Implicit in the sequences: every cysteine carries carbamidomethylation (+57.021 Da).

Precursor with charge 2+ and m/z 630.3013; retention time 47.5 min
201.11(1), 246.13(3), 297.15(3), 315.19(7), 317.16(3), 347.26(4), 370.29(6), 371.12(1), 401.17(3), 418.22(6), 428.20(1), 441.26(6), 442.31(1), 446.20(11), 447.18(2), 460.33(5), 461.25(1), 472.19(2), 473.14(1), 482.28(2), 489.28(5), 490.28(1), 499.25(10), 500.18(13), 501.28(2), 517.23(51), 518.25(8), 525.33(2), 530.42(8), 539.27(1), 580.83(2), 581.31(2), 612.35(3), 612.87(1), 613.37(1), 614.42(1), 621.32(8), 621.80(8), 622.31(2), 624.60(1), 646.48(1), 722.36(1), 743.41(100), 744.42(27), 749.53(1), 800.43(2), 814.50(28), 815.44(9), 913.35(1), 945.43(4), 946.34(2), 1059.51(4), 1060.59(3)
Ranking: {"VTNMAPGELGDR": 0.99}
PTMs: none
Calculated mass: 1258.5976 Da
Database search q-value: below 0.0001
Source protein: ABC transporter domain-containing protein (AB1Y20_013293, A0AB34IN09)
Position in protein: 282-293
Taxon: Prymnesium parvum
Observed mass: 1258.588 Da
Order taken from the database: P6-E8, G10-R12
Annotated peaks:
297.15 → b3-H2O
315.19 → b3
347.26 → y3
418.22 → a4
446.20 → b4
447.18 → b4 iso1
460.33 → y4
461.25 → y4 iso1
489.28 → a5
499.25 → b5-H2O
500.18 → b5-NH3
501.28 → b5-NH3 iso1
517.23 → b5
518.25 → b5 iso1
530.42 → y10²⁺
580.83 → y11²⁺
621.32 → precursor-H2O²⁺
743.41 → y7
744.42 → y7 iso1
800.43 → b8
814.50 → y8
815.44 → y8 iso1
945.43 → y9
946.34 → y9 iso1
1059.51 → y10
1060.59 → y10 iso1

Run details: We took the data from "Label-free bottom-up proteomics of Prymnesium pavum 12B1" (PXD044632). The analysed material came from Prymnesium parvum. Experimental condition: strain: 12B1; material: lyophilized cell pellet; extract: tryptic peptides (urea/SDS lysate). Protein digestion was performed with trypsin. Fragment spectra were generated by CID and measured on Orbitrap Fusion. The fragment scans are low resolution (about ±0.5 m/z).